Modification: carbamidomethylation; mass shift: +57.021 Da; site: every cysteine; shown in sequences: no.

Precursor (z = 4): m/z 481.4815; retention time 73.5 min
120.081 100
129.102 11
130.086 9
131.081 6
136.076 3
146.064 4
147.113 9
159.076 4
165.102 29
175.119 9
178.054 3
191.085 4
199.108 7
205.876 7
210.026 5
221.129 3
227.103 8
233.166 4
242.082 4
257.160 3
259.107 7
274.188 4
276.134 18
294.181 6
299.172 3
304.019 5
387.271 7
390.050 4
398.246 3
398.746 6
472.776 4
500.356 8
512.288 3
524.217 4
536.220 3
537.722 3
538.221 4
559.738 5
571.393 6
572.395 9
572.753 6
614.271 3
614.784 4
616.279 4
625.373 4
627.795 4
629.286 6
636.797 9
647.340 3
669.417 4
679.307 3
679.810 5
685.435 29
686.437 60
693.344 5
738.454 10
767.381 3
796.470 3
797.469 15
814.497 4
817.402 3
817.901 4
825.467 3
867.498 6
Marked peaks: 120.08 is immonium F, 129.10 is y1-H2O, 147.11 is y1, 636.80 is y11++, 130.09 is y1-NH3, 294.18 is y2, 693.34 is y12++, 191.09 is a2, 817.90 is y14++ iso1, 627.80 is y11-H2O++, 817.40 is y14++
Peptide matches:
  MSATFIGNNTAIQELFK with a calcium ion in place of two protons (+37.947 Da); the site is not settled 40%
  something unlisted 60%
Neutral mass: 1921.897 Da

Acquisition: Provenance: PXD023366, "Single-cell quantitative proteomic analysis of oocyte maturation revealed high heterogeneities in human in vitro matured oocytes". The biological material was derived from Homo sapiens. Recorded for this sample: material: oocyte (single cell); time: metaphase II; treatment: in vivo maturation. The peptides come from proteins digested with trypsin. Tandem mass spectra were obtained on Q Exactive HF by means of HCD fragmentation.